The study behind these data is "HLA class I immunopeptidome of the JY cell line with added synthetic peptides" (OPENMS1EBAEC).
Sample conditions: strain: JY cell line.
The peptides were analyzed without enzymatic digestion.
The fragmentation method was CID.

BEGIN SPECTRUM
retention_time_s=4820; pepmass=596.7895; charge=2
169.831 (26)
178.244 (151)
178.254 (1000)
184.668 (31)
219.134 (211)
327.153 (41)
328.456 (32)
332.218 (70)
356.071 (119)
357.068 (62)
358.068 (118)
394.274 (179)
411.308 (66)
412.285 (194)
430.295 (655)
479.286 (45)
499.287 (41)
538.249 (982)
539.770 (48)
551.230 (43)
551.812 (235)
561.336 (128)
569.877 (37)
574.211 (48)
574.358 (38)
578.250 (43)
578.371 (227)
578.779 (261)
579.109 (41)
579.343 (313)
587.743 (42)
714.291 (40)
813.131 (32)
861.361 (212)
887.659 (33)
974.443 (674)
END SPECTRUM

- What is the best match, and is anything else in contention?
  QM[+15.9949]FQYFITV
How sure: 99%

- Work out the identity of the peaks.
  y2 at 219.134; y3 at 332.218; y4 at 479.286; b4 at 551.230; b5 at 714.291; b6 at 861.361; b7 at 974.443

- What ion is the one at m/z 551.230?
  That's b4 at m/z 551.230, in other words the first 4 residues (QMFQ), charge 1+.

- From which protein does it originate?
  Endoplasmic reticulum-Golgi intermediate compartment protein 2 (ERGIC2, Q96RQ1), residues 245 to 253.

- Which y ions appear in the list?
  y2, y3 and y4.

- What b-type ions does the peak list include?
  b4, b5, b6 and b7.